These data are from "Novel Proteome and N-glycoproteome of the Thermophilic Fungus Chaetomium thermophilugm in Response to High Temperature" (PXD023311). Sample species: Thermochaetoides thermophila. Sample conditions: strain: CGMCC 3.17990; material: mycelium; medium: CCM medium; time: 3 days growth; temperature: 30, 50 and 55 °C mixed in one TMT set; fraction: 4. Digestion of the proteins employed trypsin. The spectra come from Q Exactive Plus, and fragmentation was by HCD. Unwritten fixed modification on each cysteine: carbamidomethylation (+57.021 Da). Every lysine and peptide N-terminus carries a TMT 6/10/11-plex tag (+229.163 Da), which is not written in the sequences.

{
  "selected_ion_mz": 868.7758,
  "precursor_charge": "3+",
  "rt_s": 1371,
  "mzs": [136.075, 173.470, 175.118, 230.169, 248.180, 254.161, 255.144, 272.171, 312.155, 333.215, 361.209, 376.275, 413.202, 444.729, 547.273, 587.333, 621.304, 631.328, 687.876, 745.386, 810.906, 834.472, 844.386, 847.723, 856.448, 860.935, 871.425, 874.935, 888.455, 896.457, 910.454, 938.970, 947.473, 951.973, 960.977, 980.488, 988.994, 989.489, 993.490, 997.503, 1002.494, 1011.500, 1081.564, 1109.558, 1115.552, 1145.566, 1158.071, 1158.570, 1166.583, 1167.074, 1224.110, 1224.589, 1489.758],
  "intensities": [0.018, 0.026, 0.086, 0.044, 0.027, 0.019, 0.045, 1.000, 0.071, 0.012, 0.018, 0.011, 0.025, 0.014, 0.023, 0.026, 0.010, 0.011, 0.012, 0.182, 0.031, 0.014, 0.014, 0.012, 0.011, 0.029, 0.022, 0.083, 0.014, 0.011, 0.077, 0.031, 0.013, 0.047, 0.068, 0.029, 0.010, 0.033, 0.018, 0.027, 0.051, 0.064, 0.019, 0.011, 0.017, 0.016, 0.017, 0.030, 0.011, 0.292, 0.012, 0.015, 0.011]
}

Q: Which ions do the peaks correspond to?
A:
| m/z | ion |
|---|---|
| 136.075 | imm. Y |
| 175.118 | y(1) |
| 230.169 | tag ion |
| 254.161 | y(2)-H2O |
| 255.144 | y(2)-NH3 |
| 272.171 | y(2) |
| 312.155 | internal PVD |
| 333.215 | a(1) |
| 361.209 | b(1) |
| 413.202 | internal TPVD |
| 444.729 | b(6)^2+ |
| 547.273 | b(3) |
| 631.328 | b(9)^2+ |
| 687.876 | b(10)^2+ |
| 745.386 | b(11)^2+ |
| 810.906 | b(12)^2+ |
| 856.448 | y(8) |
| 871.425 | b(6)-NH3 |
| 874.935 | b(13)^2+ |
| 888.455 | b(6) |
| 910.454 | b(14)^2+ |
| 951.973 | b(15)-H2O^2+ |
| 960.977 | b(15)^2+ |
| 1002.494 | b(16)-H2O^2+ |
| 1011.500 | b(16)^2+ |
| 1081.564 | b(8)-NH3 |
| 1109.558 | b(18)^2+ |
| 1115.552 | y(10) |
| 1158.071 | b(19)-H2O^2+ |
| 1158.570 | b(19)-NH3^2+ |
| 1167.074 | b(19)^2+ |
| 1489.758 | b(11) |

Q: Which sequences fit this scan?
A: MGEGQRPIYLDMQATTPVDPR (prob. 0.99)

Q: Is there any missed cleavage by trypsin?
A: It has none.

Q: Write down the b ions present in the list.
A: b1, b3, b6, b9, b10, b11, b12, b13, b14, b15, b16, b18 and b19.

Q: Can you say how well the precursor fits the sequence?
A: The deviation from the calculated m/z of 868.7752 is +0.6 ppm.